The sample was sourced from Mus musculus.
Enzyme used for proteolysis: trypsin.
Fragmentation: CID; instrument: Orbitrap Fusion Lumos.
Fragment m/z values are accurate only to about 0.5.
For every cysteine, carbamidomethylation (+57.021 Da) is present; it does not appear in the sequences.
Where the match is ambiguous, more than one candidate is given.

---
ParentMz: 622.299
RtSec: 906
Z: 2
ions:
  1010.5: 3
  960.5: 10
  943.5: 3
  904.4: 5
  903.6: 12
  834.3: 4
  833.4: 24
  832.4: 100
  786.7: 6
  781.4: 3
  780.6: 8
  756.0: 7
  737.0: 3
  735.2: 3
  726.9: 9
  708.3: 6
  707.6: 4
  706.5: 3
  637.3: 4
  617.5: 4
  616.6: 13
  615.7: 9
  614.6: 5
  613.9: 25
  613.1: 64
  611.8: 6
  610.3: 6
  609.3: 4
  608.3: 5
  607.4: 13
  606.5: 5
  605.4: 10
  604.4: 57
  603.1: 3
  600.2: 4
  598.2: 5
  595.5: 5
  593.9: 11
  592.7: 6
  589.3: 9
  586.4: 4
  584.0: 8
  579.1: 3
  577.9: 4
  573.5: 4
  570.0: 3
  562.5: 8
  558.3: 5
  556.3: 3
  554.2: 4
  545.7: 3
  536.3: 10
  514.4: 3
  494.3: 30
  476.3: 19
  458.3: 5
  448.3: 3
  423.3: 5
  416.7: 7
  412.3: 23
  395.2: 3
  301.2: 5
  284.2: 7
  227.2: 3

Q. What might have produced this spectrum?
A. GPEQPQAGSSASK
Confidence in the match: secure
Alternatives: none found

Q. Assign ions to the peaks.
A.
284.2	b3
395.2	b4-NH3
412.3	b4
416.7	y9^2
536.3	y6
589.3	y7-H2O
593.9	y12^2
607.4	y7
608.3	y7 M+1
613.1	p-H2O^2
637.3	b6
708.3	b7
832.4	y9
833.4	y9 M+1
943.5	y10-NH3
960.5	y10
1010.5	b11

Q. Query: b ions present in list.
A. b3, b4, b6, b7 and b11.

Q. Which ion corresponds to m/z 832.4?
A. The peak at m/z 832.4 is assigned to y9, which represents the last 9 residues (PQAGSSASK), charge 1+.

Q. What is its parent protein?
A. Sodium- and chloride-dependent GABA transporter 1 (Slc6a1, P31648), residues 583 to 595.

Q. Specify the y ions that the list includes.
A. y6, y7, y9, y10 and y12.